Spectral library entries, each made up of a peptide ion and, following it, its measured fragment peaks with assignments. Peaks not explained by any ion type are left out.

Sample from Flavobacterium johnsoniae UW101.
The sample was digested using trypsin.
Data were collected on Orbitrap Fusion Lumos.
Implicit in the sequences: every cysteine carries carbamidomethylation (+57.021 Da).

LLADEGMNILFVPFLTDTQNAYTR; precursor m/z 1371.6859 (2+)
175.118|3 "y1"
187.070|2 "int AD"
199.179|3 "a2"
227.174|3 "b2"
276.165|1 "y2"
300.154|2 "int LAD"
302.097|4 "int DEG"
341.217|2 "int NIL"
359.172|2 "int MNI"
413.237|3 "b4"
416.194|3 "int GMNI"
429.197|2 "int LADE"
432.153|2 "int EGMN"
439.229|2 "y3"
510.265|3 "y4"
542.282|2 "b5"
581.291|3 "b6-H2O"
599.299|2 "b6"
607.281|2 "y5-NH3"
624.309|3 "y5"
730.342|2 "b7"
752.366|3 "y6"
826.373|2 "b8-H2O"
827.358|6 "b8-NH3"
844.383|9 "b8"
853.412|30 "y7"
939.456|2 "b9-H2O"
940.444|3 "b9-NH3"
957.465|7 "b9"
968.438|4 "y8"
1069.485|7 "y9"
1182.569|5 "y10"
1329.637|3 "y11"
1408.674|3 "y12-H2O"
1409.667|6 "y12-NH3"
1426.687|100 "y12"
1507.750|2 "y13-H2O"
1508.742|2 "y13-NH3"
1525.754|19 "y13"
1672.820|18 "y14"
1785.903|13 "y15"
1898.990|2 "y16"
Reliability: very strong, 99%

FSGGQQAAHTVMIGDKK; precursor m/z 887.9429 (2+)
147.112|57 "y1"
207.111|69 "a2"
235.106|56 "b2"
243.107|31 "int GGQ"
257.196|29 "y2-H2O"
275.207|100 "y2"
330.138|27 "int SGGQ"
447.254|84 "y4"
560.336|54 "y5"
676.298|28 "b7"
691.380|65 "y6"
790.449|29 "y7"
814.409|34 "y16++"
884.394|35 "b9"
885.396|35 "b9 M+1"
891.492|72 "y8"
985.446|32 "b10"
1028.557|71 "y9"
1084.510|34 "b11"
1085.519|38 "b11 M+1"
1099.581|75 "y10"
1170.621|82 "y11"
Reliability: very strong, 99%

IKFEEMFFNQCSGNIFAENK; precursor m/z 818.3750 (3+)
191.117|12 "int FA-CO"
201.086|11 "int AE"
219.112|18 "int FA"
228.134|11 "int NI"
242.185|31 "b2"
243.108|15 "int NQ"
244.128|16 "y2-NH3"
251.120|13 "int MF-CO"
259.103|11 "int SGN"
261.155|92 "y2"
262.118|23 "int FN"
267.148|21 "int FF-CO"
277.117|27 "int FE"
279.116|12 "int MF"
295.143|17 "int FF"
348.155|10 "int FAE"
372.186|69 "y3-H2O"
389.254|12 "b3"
390.198|34 "y3"
405.211|11 "int KFE"
406.159|39 "int FEE"
409.186|11 "int FFN"
419.133|18 "int CSGN"
461.234|84 "y4"
534.256|14 "int KFEE"
537.199|26 "int FEEM"
608.302|100 "y5"
647.339|16 "b5"
721.387|31 "y6"
778.379|40 "b6"
835.427|12 "y7"
892.447|53 "y8"
925.445|49 "b7"
979.479|84 "y9"
1072.510|24 "b8"
1139.508|47 "y10"
1250.543|14 "y11-NH3"
Reliability: very strong, 99%

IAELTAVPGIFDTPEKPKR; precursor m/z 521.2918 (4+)
157.133|8 "a2"
173.091|6 "int TA"
175.118|24 "y1"
185.128|11 "b2"
197.128|6 "int VP"
201.086|11 "int AE"
215.138|6 "int LT"
227.101|6 "int PE"
263.101|9 "int FD"
268.164|46 "int AVP"
272.159|7 "int TAV"
286.175|9 "a3"
314.170|17 "b3"
355.197|8 "int PEK"
377.730|27 "y6++"
400.264|41 "y3"
419.248|7 "y7-H2O++"
428.254|50 "y7++"
462.255|76 "y12+++"
485.767|12 "y8++"
510.288|14 "b5-H2O"
528.301|5 "b5"
528.359|31 "y4"
530.259|29 "int PGIFD"
550.294|9 "y9-H2O++"
559.300|45 "y9++"
581.326|26 "b6-H2O"
599.336|24 "b6"
615.842|25 "y10++"
631.304|8 "int PGIFDT"
635.348|8 "y11-H2O++"
644.352|63 "y11++"
657.403|11 "y5"
680.391|6 "b7-H2O"
683.872|12 "y12-H2O++"
692.878|100 "y12++"
754.452|92 "y6"
855.499|48 "y7"
970.525|40 "y8"
1117.591|42 "y9"
1287.689|7 "y11"
Reliability: very strong, 99%